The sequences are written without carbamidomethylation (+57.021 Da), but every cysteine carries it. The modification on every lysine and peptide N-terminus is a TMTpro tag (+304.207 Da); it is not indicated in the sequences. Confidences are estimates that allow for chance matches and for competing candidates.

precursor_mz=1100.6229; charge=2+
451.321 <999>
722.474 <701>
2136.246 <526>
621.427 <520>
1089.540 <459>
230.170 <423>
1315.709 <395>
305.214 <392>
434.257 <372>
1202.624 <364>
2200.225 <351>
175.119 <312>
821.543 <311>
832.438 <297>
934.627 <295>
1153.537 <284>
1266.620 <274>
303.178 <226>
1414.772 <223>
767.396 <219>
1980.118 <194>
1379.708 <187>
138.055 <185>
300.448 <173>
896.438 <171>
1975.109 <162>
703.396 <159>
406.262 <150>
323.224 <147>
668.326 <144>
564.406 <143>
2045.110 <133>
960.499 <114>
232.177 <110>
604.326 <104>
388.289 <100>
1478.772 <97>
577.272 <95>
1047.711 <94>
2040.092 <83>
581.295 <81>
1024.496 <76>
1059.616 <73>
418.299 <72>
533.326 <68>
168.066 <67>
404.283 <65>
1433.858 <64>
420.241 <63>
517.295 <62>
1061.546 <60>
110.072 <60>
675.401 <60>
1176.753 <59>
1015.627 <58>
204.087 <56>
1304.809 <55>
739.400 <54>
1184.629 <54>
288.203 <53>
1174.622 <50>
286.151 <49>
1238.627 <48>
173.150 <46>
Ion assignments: y1 451.321 | y2 564.406 | y3 621.427 | y4 722.474 | y5 821.543 | y6 934.627 | y7 1047.711 | y8 1176.753 | y9 1304.809 | y10 1433.858 | b1 434.257 | b2 581.295 | b3 668.326 | b4 767.396 | b5 896.438 | b6 1024.496 | b7 1153.537 | b8 1266.620 | b9 1379.708 | b10 1478.772 | b2-CH4SO 517.295 | b3-CH4SO 604.326 | b4-CH4SO 703.396 | b5-CH4SO 832.438 | b6-CH4SO 960.499 | b7-CH4SO 1089.540 | b8-CH4SO 1202.624 | b9-CH4SO 1315.709 | b10-CH4SO 1414.772 | a1 406.262 | a4 739.400 | a8 1238.627 | intact tag 305.214
Peptide candidates:
1. EM(ox)SVEQEILVTGIK 99%
Modified residues: oxidation on M2; Calculated monoisotopic mass: 2199.2318 Da; Error: -0.2 ppm; Cleavages seen: 13 of 13; From protein: ATP synthase F(1) complex subunit beta, mitochondrial (ATP5F1B, P06576); Protein's organism: Homo sapiens; Measured neutral mass: 2199.231 Da; Peptide ends: one end was not made by the enzyme; Order not fixed by the main ion series: none

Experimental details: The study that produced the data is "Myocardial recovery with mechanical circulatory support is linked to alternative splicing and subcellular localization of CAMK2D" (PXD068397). The biological source of the sample is Homo sapiens. The enzyme used for digestion was trypsin. Recorded on Q Exactive HF-X. Processing: isotope clusters collapsed and converted to charge 1; other peaks left as measured.